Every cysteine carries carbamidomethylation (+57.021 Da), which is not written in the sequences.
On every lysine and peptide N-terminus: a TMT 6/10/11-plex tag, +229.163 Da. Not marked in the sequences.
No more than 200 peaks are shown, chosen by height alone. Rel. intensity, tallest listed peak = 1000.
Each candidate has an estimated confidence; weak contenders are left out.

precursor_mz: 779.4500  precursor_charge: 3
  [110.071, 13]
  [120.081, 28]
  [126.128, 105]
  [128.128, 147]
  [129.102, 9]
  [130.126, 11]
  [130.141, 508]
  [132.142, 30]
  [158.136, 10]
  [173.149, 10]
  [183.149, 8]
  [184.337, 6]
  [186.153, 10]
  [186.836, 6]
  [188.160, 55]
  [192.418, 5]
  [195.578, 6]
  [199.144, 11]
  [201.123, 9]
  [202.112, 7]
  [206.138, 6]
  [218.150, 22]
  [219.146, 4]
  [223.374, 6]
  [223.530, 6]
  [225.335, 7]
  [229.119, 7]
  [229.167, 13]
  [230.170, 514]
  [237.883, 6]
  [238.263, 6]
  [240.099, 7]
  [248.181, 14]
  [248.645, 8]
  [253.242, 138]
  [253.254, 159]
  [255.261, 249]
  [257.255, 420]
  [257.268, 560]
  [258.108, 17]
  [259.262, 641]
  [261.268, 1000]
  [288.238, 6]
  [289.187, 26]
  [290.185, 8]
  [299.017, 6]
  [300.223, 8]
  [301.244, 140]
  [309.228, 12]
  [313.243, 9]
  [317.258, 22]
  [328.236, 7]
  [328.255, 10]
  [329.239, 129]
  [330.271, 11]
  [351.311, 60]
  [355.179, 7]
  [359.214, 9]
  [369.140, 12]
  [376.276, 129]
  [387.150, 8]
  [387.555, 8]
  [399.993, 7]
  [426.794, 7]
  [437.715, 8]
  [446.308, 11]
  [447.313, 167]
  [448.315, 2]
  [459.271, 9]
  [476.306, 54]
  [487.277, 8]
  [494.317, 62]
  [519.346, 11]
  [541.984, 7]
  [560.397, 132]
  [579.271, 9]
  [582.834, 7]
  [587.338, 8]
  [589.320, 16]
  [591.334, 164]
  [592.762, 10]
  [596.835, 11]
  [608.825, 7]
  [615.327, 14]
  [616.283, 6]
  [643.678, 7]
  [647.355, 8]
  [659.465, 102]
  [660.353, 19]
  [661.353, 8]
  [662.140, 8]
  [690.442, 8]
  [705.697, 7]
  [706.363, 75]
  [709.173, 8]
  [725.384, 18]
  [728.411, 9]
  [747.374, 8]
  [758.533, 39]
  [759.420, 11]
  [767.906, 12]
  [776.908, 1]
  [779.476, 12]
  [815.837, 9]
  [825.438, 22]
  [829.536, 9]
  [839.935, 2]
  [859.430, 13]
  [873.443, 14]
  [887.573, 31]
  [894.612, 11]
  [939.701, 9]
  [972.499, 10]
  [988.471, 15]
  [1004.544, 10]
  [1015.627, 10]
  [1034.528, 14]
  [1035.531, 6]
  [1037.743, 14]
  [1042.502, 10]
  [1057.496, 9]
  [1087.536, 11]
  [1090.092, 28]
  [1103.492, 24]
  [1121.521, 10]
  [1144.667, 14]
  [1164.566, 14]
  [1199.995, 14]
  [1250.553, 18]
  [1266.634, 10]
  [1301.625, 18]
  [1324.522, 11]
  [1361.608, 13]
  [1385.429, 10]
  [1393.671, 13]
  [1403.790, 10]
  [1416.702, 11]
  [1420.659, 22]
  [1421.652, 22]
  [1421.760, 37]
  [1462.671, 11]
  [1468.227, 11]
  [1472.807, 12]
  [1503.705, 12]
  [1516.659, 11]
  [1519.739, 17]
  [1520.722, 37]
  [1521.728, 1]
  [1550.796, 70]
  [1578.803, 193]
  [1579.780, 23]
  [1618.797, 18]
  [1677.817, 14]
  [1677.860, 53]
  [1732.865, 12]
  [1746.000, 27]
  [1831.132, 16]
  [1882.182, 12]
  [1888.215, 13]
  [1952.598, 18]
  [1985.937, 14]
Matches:
* VFN[+0.9840]DKEEQEVVIAK [99%]
Modifications: deamidation on N3 | Error: +1.6 ppm | Bonds covered: 12 of 13 | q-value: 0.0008 | From protein: Thioredoxin domain-containing protein 5 (MGAL_10B041593, A0A8B6BT38) | Taxon: Mytilus galloprovincialis | Measured neutral mass: 2335.328 Da | Residues whose order the peaks leave open: K5-E6
Ions assigned: whole tag at 230.170 | reporter ion at 130.141 | b9+ at 1578.803 | y2+ at 447.313 | b3+ at 591.334 | reporter ion at 128.128 | a1+ at 301.244 | y3+ at 560.397 | b1+ at 329.239 | y1+ at 376.276 | reporter ion at 126.128 | y4+ at 659.465 | b4+ at 706.363 | b2+ at 476.306 | b10+ at 1677.860 | y5+ at 758.533 | y6+ at 887.573 | F immonium at 120.081 | y11+ at 1746.000 | b8++ at 725.384 | y8+ at 1144.667 | internal EEQ-H2O at 369.140 | b6++ at 596.835 | y13++ at 1004.544 | y7+ at 1015.627 | internal EEQ at 387.150 | y2+ M+1 at 448.315

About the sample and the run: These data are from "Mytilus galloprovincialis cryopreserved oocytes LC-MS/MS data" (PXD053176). Derived from Mytilus galloprovincialis. Experimental condition: material: oocytes; multiplexed conditions: seawater control, DMSO 1.5 M, ethylene glycol 1.5 M, each cryoprotectant with flash freezing or monitored slow freezing; fraction: 4. Proteins were proteolysed with trypsin. The experiment used LTQ Orbitrap Elite as its mass spectrometer.